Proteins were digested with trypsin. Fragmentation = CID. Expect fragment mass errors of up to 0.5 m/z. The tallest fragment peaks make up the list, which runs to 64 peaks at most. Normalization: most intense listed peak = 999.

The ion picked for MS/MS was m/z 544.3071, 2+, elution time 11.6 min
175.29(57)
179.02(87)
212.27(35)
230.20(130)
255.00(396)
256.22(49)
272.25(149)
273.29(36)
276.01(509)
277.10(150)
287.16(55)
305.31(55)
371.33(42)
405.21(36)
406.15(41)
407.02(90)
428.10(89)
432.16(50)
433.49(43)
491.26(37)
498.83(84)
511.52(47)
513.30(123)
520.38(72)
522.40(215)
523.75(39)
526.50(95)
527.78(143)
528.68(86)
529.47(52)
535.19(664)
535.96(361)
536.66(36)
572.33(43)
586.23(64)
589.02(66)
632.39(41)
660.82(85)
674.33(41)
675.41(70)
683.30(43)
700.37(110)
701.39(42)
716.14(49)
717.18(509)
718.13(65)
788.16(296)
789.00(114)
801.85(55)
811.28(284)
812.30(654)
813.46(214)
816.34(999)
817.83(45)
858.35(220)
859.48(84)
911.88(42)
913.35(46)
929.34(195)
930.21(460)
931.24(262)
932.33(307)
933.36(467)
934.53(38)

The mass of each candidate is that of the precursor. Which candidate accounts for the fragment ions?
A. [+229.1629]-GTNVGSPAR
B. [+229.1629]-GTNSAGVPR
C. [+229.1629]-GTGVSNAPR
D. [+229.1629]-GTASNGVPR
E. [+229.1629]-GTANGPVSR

Answer: B
Matched b and y ions stand at 6 for A, 14 for B, 7 for C, 11 for D and 5 for E.

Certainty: secure, 99%
Fragment assignments: 272.25 y2; 287.16 b1; 371.33 y3; 428.10 y4; 535.19 parent-H2O^2+; 572.33 b4-NH3; 586.23 y6; 632.39 a5; 683.30 y7-NH3; 700.37 y7; 701.39 y7 isotope; 717.18 b6; 718.13 b6 isotope; 816.34 b7; 913.35 b8